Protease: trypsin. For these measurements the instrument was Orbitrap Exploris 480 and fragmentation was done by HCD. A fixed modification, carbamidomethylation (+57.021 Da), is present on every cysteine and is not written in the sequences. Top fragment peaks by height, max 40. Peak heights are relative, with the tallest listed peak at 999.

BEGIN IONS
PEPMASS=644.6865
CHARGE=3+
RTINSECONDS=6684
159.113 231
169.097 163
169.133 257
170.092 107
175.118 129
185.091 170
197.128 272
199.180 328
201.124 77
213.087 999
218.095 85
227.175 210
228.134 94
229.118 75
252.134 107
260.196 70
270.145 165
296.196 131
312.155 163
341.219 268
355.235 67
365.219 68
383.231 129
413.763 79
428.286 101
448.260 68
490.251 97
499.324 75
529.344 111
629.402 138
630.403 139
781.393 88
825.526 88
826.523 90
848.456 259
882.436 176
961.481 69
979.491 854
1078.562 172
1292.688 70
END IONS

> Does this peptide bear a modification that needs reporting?
None.

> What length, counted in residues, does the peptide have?
Number of residues: 18.

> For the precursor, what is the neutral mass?
Evaluating 3 × (m/z − 1.00728) gives 1931.038 Da.

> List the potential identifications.
LLNMPATIVMPHDAPALK
Assignment confidence: confident, 99%

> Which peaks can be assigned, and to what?
y9	979.491
a2	199.180
b3	341.219
y8	848.456
b2	227.175
y10	1078.562
int(PAT)	270.145
int(PAT-H2O)	252.134
y4	428.286
y9++	490.251
y5	499.324
y2	260.196
y12	1292.688
y9-H2O	961.481

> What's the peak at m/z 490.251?
The peak at m/z 490.251 comes from y9++, that is, the last 9 residues (MPHDAPALK), charge 2+.

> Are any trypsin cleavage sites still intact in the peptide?
None present.

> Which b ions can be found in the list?
b2 and b3.